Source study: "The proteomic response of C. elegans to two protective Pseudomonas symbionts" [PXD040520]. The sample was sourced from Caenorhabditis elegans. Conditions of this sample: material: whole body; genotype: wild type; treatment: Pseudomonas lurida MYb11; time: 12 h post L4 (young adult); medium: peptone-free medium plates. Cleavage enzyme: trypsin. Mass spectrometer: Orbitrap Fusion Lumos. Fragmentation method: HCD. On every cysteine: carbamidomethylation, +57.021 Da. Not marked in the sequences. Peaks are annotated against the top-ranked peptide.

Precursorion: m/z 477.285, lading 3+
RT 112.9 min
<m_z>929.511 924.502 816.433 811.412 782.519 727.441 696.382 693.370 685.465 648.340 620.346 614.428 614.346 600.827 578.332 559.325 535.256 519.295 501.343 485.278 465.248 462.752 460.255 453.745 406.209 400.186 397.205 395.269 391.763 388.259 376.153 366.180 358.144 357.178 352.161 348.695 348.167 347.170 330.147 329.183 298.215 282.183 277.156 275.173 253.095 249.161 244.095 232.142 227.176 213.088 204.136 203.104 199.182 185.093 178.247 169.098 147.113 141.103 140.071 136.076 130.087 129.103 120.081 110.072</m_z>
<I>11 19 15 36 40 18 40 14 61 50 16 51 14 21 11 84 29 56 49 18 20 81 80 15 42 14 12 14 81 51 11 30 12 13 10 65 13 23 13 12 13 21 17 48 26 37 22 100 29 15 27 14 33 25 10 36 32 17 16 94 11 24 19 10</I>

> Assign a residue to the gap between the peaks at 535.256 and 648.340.
The gap comes to 113.084. The residue that fits is leucine or isoleucine (L/I), residue mass 113.084.

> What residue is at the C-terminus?
That is lysine (K).

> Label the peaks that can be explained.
{"y1-H2O+": 129.103, "y1-NH3+": 130.087, "immonium Y": 136.076, "y1+": 147.113, "y2+": 204.136, "int DAG": 244.095, "y3+": 275.173, "int IPA": 282.183, "int AII": 298.215, "int DAGI": 357.178, "y4+": 388.259, "y8++": 391.763, "int IPAI": 395.269, "y5+": 501.343, "b5+": 535.256, "y6+": 614.428, "a6+": 620.346, "b6+": 648.340, "y7+": 685.465, "y8+": 782.519, "b8+": 816.433, "b9+": 929.511}

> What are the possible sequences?
YKDAGIPAIILAGK
Posterior probability: 99%
Lower-ranked matches: none close

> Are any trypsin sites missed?
1, namely after K2.

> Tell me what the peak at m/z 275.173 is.
m/z 275.173 corresponds to y3+, i.e. the last 3 residues (AGK), charge 1+.